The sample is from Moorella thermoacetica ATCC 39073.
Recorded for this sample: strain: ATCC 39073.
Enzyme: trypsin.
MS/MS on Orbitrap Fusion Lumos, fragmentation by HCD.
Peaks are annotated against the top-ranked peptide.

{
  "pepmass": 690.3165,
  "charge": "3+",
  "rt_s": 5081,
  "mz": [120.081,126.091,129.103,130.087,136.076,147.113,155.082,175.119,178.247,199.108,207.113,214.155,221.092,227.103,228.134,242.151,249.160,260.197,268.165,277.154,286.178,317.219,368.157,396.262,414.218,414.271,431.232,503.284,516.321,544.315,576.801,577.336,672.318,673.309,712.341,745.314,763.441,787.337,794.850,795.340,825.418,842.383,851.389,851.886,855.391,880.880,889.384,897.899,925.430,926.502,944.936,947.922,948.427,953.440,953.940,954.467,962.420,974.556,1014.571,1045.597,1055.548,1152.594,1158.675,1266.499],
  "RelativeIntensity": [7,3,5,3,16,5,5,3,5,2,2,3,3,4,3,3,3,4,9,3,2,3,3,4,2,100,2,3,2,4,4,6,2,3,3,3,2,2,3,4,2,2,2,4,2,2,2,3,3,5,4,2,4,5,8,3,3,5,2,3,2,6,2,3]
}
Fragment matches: Imm-Y (136.08), y19²⁺ iso1 (953.94), Imm-F (120.08), y1 (147.11), y1-H2O (129.10), y19²⁺ (953.44), y19-NH3²⁺ (944.94), y17²⁺ iso1 (851.89), y16²⁺ (794.85), y1-NH3 (130.09), b2 (221.09), b3 (368.16), y15²⁺ (745.31), y17²⁺ (851.39), y17-H2O²⁺ (842.38)
Suggested sequence: YGFLVDQYALNTAGGGAGEK with a calcium ion in place of two protons (+37.947 Da) (unlocalised)
Confidence: 0.40
Observed mass: 2067.928 Da